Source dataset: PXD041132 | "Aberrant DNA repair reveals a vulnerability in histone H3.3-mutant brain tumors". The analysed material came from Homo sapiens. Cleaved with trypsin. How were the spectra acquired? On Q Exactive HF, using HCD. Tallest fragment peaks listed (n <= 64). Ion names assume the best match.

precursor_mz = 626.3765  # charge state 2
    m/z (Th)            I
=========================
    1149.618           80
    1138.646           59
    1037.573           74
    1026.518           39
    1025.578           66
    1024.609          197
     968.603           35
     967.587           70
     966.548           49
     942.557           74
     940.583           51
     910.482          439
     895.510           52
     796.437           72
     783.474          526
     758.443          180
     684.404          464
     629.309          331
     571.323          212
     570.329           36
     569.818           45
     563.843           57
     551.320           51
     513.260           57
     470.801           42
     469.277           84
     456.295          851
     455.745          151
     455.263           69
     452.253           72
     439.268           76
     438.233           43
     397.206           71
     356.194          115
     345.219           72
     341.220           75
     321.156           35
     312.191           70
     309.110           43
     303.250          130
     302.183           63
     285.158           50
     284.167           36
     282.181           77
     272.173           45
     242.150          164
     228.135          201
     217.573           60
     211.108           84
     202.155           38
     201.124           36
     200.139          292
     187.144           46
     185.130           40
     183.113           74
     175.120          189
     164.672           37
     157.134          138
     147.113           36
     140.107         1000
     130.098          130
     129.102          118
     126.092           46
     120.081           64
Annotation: y1 +R at 175.120, y3 +PK[Propionyl] at 456.295, y4 +D at 571.323, y5 +I at 684.404, y6 +V at 783.474, y7 +K[Propionyl] at 967.587, y8 +G at 1024.609, y9 +N at 1138.646, b2 +LN at 228.135, b3 +G at 285.158, b4 +K[Propionyl] at 469.277, b6^2 +VI at 341.220, y3-NH3 at 439.268, b2-NH3 at 211.108, b4-NH3 at 452.253, b5-NH3 at 551.320, a2 at 200.139, internal-GK[Propionyl] at 242.150, internal-PK[Propionyl] at 282.181, internal-NGK[Propionyl] at 356.194, internal-DPK[Propionyl] at 397.206, internal-NGK[Propionyl]V at 455.263
Matches:
* LNGK[Propionyl]VIDPK[Propionyl]R: 0.90
Mods: propionylation on K4 and propionylation on K9
Elemental formula: C56H98N16O16
Monoisotopic mass: 1250.7347 Da
Precursor mass error: +3.0 ppm
Explained intensity: 48%
Backbone bonds with an ion: 8 of 9
Source protein: Heterogeneous nuclear ribonucleoprotein D0 (HNRNPD, Q14103)
Residues: 162-171
Organism: Homo sapiens